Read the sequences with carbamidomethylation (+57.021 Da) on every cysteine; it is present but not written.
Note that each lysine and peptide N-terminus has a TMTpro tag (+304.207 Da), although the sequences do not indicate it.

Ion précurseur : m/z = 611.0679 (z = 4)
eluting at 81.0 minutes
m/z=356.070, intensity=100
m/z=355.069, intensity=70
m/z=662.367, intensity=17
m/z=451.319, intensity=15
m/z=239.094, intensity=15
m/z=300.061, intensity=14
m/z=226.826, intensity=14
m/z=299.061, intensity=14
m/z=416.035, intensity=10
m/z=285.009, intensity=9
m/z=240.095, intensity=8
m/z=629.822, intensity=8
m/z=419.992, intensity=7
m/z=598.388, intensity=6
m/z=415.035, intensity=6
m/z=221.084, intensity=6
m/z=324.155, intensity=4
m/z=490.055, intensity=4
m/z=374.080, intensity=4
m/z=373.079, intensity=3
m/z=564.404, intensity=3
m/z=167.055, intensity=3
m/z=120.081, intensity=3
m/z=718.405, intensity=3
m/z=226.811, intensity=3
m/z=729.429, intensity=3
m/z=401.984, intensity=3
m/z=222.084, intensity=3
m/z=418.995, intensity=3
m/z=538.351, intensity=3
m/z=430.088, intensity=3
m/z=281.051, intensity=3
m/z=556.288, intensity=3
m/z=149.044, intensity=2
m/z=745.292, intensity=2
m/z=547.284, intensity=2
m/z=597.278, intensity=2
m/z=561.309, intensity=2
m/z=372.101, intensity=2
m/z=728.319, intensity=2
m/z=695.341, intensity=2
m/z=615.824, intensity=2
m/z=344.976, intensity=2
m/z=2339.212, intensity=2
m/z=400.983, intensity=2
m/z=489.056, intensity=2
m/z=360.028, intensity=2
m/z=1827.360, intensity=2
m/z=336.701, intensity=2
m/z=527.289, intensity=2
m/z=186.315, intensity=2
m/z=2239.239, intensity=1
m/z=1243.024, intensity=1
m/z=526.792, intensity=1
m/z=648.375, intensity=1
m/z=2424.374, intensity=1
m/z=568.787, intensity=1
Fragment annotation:
mz,ion
662.367,b3
451.319,y1
629.822,b8 2+
598.388,y2
120.081,immonium F
729.429,y3
556.288,b7 2+
547.284,b7-H2O 2+
695.341,b9 2+
527.289,y6 2+ 13C
526.792,y6 2+
Interpretation: ELDPHTNFMPPEMFK
ID confidence: 90%
Modifications: only the fixed ones
Theoretical neutral mass: 2440.2416 Da
Bond coverage: 7 of 14
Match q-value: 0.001
From protein: Carboxyl-terminal protease (ctpA, Q6MRC0)
Organism: Bdellovibrio bacteriovorus
Residues the ladder does not order: E1-D3, P4-N7, P10-E12

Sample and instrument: The sample under study is from Bdellovibrio bacteriovorus HD100. Conditions of this sample: strain: HD100 and K-12 MG1655; material: cell pellet; genotype: wild type; medium: Ca/HEPES buffer. The peptides result from digestion with trypsin. The peptides were measured on Orbitrap Fusion Lumos.